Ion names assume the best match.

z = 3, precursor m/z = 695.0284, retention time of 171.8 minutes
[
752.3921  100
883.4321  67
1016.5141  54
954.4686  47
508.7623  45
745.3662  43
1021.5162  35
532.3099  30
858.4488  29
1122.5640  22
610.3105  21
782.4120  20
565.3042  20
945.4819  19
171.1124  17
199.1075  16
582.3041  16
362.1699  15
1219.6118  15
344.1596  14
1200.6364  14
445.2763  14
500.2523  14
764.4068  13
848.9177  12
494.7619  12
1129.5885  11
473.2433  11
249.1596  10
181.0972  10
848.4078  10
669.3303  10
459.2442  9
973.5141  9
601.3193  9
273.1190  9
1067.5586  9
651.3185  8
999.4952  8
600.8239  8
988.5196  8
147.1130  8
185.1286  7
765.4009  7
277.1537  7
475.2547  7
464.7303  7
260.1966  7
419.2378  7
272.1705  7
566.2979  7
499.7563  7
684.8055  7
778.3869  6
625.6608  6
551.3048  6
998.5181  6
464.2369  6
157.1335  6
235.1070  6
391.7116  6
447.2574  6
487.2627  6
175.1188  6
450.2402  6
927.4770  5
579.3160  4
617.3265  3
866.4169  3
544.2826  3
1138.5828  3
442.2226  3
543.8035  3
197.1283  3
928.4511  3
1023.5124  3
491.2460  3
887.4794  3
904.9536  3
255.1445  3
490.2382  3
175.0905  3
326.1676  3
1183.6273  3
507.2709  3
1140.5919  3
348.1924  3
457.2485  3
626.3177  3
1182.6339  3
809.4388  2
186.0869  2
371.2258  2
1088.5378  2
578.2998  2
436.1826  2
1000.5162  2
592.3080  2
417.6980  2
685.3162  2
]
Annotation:
  752.39 y7
  883.43 y8
  1016.51 b8
  954.47 y9
  508.76 b8++
  532.31 y5
  782.41 b6
  565.30 b9++
  945.48 b7
  1200.64 b10
  445.28 y4
  500.25 b8-NH3++
  764.41 b6-H2O
  1129.59 b9
  473.24 b7++
  249.16 int(LY-CO)
  848.41 b15++
  669.33 b5
  273.12 int(SGQ)
  1067.56 y10
  651.32 b5-H2O
  999.50 b8-NH3
  600.82 b10++
  988.52 a8
  147.11 y1
  185.13 int(AL)
  277.15 int(LY)
  464.73 b7-NH3++
  260.20 y2
  499.76 b8-H2O++
  998.52 b8-H2O
  464.24 b7-H2O++
  157.13 int(AL-CO)
  235.11 int(YA)
  391.71 b6++
  927.48 b7-H2O
  866.42 y8-NH3
  1138.58 y11
  442.22 y8++
  928.45 b7-NH3
  326.17 b5-H2O++
  1183.63 b10-H2O iso1
  348.19 y6++
  457.25 b3
  1182.63 b10-H2O
  186.09 int(GQ)
  371.23 y3-NH3
  436.18 int(YSGQ)
  592.31 b10-NH3++
Interpretation: [+43.0058]-EKRPDLYALAMGYSGQLK (confidence 0.99)
Modified residues: carbamylation on the N-terminus
Elemental formula: C92H147N25O28S
Monoisotopic mass: 2082.0568 Da
Mass error: +3.1 ppm
Cleavages seen: 14 of 17
From protein: THO complex subunit 2 (THOC2, Q8NI27)
Organism: Homo sapiens
Precursor neutral mass: 2082.063 Da
Likely interfering peptide: GIPTYIYYFPR, charge 2, m/z 695.36; its peaks: b2 171.11, y1 175.12, y2 272.17, y3 419.24, y4 582.30, y5 745.37, y6 858.45, y7 1021.52, y8 1122.56, y9 1219.61

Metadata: Derived from Homo sapiens. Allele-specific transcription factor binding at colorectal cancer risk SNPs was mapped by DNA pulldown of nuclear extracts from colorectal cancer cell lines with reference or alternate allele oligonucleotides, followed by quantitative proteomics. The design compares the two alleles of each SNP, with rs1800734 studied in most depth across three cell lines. Digestion enzyme: trypsin. Fragmentation was done with HCD.